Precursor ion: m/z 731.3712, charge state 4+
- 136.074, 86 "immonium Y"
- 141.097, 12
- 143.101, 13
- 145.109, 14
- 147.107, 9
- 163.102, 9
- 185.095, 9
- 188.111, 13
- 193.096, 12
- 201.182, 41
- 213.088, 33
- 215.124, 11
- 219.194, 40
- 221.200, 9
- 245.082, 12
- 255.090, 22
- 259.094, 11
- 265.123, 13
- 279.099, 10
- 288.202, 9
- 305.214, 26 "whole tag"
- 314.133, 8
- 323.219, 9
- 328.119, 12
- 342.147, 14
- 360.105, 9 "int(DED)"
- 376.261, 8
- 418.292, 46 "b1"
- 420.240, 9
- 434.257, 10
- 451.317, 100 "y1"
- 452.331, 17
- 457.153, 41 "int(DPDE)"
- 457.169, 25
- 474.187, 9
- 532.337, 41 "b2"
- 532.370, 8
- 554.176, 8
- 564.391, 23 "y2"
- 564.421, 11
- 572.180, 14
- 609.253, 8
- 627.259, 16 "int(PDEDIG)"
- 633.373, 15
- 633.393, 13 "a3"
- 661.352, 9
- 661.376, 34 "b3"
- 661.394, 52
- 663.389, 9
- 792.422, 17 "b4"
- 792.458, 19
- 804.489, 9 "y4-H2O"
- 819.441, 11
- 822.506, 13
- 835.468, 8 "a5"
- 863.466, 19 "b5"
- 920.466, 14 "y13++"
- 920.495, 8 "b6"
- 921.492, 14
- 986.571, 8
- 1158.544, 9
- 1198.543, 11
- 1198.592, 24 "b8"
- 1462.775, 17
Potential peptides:
  [+304.2054]-LNEMAGYDPDEDIGLYEEIK[+304.2054]	very high
Modified residues: an iTRAQ 8-plex tag on the N-terminus and an iTRAQ 8-plex tag on K20 | Chemical formula: C115[13C]14H200N28[15N]2O44S | Calculated mass: 2921.4466 Da | Matched intensity: 45% | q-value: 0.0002 | Order taken from the database: P9-E18

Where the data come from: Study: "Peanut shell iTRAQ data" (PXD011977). The sample material stems from Arachis hypogaea. Sample details: run type: fraction series; material: shell; extract: high-pH reversed-phase peptide fraction; itraq channels: mixed treatment conditions. Cleavage enzyme: trypsin. Spectra from TripleTOF 5600.